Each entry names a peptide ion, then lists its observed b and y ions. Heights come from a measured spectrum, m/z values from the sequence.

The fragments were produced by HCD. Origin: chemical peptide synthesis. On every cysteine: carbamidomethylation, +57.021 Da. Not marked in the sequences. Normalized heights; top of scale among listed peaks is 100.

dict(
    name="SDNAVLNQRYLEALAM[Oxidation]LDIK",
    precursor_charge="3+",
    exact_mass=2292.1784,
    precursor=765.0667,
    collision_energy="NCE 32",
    peakList=[
    (147.11, 26, "y1"),
    (203.07, 31, "b2"),
    (260.20, 64, "y2"),
    (317.11, 58, "b3"),
    (353.69, 2, "y6++"),
    (375.22, 16, "y3"),
    (388.15, 93, "b4"),
    (410.24, 1, "y7++"),
    (487.21, 21, "b5"),
    (488.31, 15, "y4"),
    (499.75, 3, "b9++"),
    (581.29, 3, "b10++"),
    (600.30, 5, "b6"),
    (635.34, 15, "y5"),
    (637.83, 2, "b11++"),
    (702.35, 4, "b12++"),
    (706.38, 36, "y6"),
    (714.34, 1, "b7"),
    (726.40, 7, "y12++"),
    (737.87, 4, "b13++"),
    (790.43, 10, "y13++"),
    (819.46, 17, "y7"),
    (847.45, 41, "y14++"),
    (890.50, 22, "y8"),
    (903.99, 100, "y15++"),
    (953.53, 53, "y16++"),
    (989.05, 17, "y17++"),
    (998.50, 4, "b9"),
    (1019.54, 18, "y9"),
    (1046.07, 10, "y18++"),
    (1103.58, 2, "y19++"),
    (1132.63, 5, "y10"),
    (1161.56, 5, "b10"),
    (1274.65, 3, "b11"),
    (1295.69, 2, "y11"),
    (1403.69, 3, "b12"),
    (1474.73, 2, "b13")
]
)

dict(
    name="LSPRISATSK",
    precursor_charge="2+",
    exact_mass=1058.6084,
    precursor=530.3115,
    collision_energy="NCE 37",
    peakList=[
    (147.11, 95, "y1"),
    (201.12, 35, "b2"),
    (234.14, 100, "y2"),
    (335.19, 20, "y3"),
    (363.22, 3, "b7++"),
    (406.23, 5, "y4"),
    (430.25, 60, "y8++"),
    (454.28, 18, "b4"),
    (473.77, 38, "y9++"),
    (493.26, 9, "y5"),
    (567.36, 3, "b5"),
    (606.35, 9, "y6"),
    (654.39, 13, "b6"),
    (725.43, 54, "b7"),
    (762.45, 5, "y7"),
    (826.48, 60, "b8"),
    (859.50, 75, "y8"),
    (913.51, 34, "b9"),
    (946.53, 29, "y9")
]
)

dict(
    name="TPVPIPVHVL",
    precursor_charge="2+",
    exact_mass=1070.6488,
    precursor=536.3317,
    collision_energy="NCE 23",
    peakList=[
    (132.10, 1, "y1"),
    (199.11, 18, "b2"),
    (231.17, 4, "y2"),
    (298.18, 59, "b3"),
    (368.23, 5, "y3"),
    (387.75, 14, "y7++"),
    (395.23, 1, "b4"),
    (421.25, 25, "b8++"),
    (437.28, 23, "y8++"),
    (470.78, 27, "b9++"),
    (485.81, 7, "y9++"),
    (508.31, 6, "b5"),
    (564.35, 23, "y5"),
    (677.43, 3, "y6"),
    (704.43, 4, "b7"),
    (774.49, 100, "y7"),
    (841.49, 5, "b8"),
    (873.56, 11, "y8")
]
)

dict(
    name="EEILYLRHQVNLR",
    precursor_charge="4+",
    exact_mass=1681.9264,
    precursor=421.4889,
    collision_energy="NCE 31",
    peakList=[
    (175.12, 15, "y1"),
    (288.20, 3, "y2"),
    (345.88, 3, "y8+++"),
    (383.72, 3, "y6++"),
    (400.23, 26, "y9+++"),
    (402.25, 13, "y3"),
    (437.93, 26, "y10+++"),
    (461.77, 11, "y7++"),
    (475.62, 3, "y11+++"),
    (485.26, 2, "b4"),
    (501.31, 14, "y4"),
    (518.31, 57, "y8++"),
    (599.84, 100, "y9++"),
    (629.37, 5, "y5"),
    (656.39, 42, "y10++"),
    (698.37, 2, "b11++"),
    (766.43, 3, "y6")
]
)

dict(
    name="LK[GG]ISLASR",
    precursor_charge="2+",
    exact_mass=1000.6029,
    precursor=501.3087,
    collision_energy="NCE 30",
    peakList=[
    (175.12, 3, "y1"),
    (262.15, 3, "y2"),
    (333.19, 7, "y3"),
    (356.23, 17, "b2"),
    (444.77, 21, "y7++"),
    (446.27, 5, "y4"),
    (469.31, 7, "b3"),
    (533.30, 43, "y5"),
    (556.35, 1, "b4"),
    (646.39, 100, "y6"),
    (888.53, 8, "y7")
]
)

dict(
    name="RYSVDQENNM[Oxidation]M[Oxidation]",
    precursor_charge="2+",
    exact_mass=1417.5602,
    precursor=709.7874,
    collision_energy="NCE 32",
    peakList=[
    (166.05, 44, "y1"),
    (313.09, 45, "y2"),
    (320.17, 12, "b2"),
    (407.20, 11, "b3"),
    (427.13, 17, "y3"),
    (496.73, 2, "b8++"),
    (506.27, 39, "b4"),
    (541.17, 6, "y4"),
    (553.75, 8, "b9++"),
    (621.30, 100, "b5"),
    (627.26, 11, "b10++"),
    (749.36, 45, "b6"),
    (878.40, 43, "b7"),
    (992.44, 45, "b8"),
    (1106.49, 34, "b9"),
    (1253.52, 5, "b10")
]
)

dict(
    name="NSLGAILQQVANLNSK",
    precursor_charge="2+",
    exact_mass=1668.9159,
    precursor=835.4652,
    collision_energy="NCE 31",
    peakList=[
    (202.08, 27, "b2"),
    (234.14, 11, "y2"),
    (315.17, 29, "b3"),
    (348.19, 23, "y3"),
    (372.19, 24, "b4"),
    (443.22, 28, "b5"),
    (461.27, 18, "y4"),
    (556.31, 15, "b6"),
    (575.31, 30, "y5"),
    (646.35, 57, "y6"),
    (745.42, 38, "y7"),
    (873.48, 31, "y8"),
    (1001.54, 47, "y9"),
    (1114.62, 100, "y10"),
    (1227.71, 38, "y11"),
    (1298.74, 13, "y12"),
    (1355.76, 49, "y13")
]
)

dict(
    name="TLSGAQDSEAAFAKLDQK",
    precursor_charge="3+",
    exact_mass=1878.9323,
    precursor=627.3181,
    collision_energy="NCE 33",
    peakList=[
    (147.11, 18, "y1"),
    (215.14, 100, "b2"),
    (275.17, 57, "y2"),
    (302.17, 11, "b3"),
    (390.20, 29, "y3"),
    (425.25, 7, "y7++"),
    (460.76, 3, "y8++"),
    (496.28, 6, "y9++"),
    (503.28, 37, "y4"),
    (560.80, 3, "y10++"),
    (604.32, 15, "y11++"),
    (631.38, 42, "y5"),
    (661.83, 23, "y12++"),
    (702.41, 50, "y6"),
    (725.86, 20, "y13++"),
    (761.38, 18, "y14++"),
    (789.89, 23, "y15++"),
    (833.41, 91, "y16++"),
    (849.48, 63, "y7"),
    (889.95, 1, "y17++"),
    (920.52, 56, "y8"),
    (991.56, 55, "y9"),
    (1120.60, 22, "y10"),
    (1207.63, 34, "y11"),
    (1322.66, 30, "y12"),
    (1450.72, 2, "y13")
]
)

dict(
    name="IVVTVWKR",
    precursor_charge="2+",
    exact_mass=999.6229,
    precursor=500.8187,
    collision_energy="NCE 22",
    peakList=[
    (175.12, 8, "y1"),
    (213.16, 62, "b2"),
    (312.23, 12, "b3"),
    (345.21, 5, "y5++"),
    (394.74, 77, "y6++"),
    (413.28, 5, "b4"),
    (444.28, 25, "y7++"),
    (489.29, 18, "y3"),
    (588.36, 12, "y4"),
    (689.41, 45, "y5"),
    (788.48, 100, "y6"),
    (887.55, 5, "y7")
]
)

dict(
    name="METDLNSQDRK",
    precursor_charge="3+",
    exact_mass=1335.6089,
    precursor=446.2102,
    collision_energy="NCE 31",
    peakList=[
    (147.11, 48, "y1"),
    (261.09, 33, "b2"),
    (303.21, 33, "y2"),
    (317.17, 8, "y5++"),
    (374.19, 11, "y6++"),
    (418.24, 20, "y3"),
    (430.73, 41, "y7++"),
    (488.25, 35, "y8++"),
    (538.77, 100, "y9++"),
    (546.30, 21, "y4"),
    (603.29, 81, "y10++"),
    (633.33, 84, "y5"),
    (747.37, 77, "y6"),
    (860.46, 22, "y7"),
    (975.49, 21, "y8")
]
)

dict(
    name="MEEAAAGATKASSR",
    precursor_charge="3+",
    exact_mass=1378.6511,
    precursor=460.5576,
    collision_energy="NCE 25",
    peakList=[
    (261.09, 23, "b2"),
    (389.21, 4, "y8++"),
    (390.13, 4, "b3"),
    (420.22, 4, "y4"),
    (424.73, 9, "y9++"),
    (460.25, 20, "y10++"),
    (461.17, 1, "b4"),
    (495.77, 29, "y11++"),
    (548.32, 2, "y5"),
    (560.29, 100, "y12++"),
    (624.81, 61, "y13++"),
    (649.36, 3, "y6"),
    (720.40, 2, "y7"),
    (777.42, 6, "y8"),
    (848.46, 3, "y9"),
    (919.50, 1, "y10")
]
)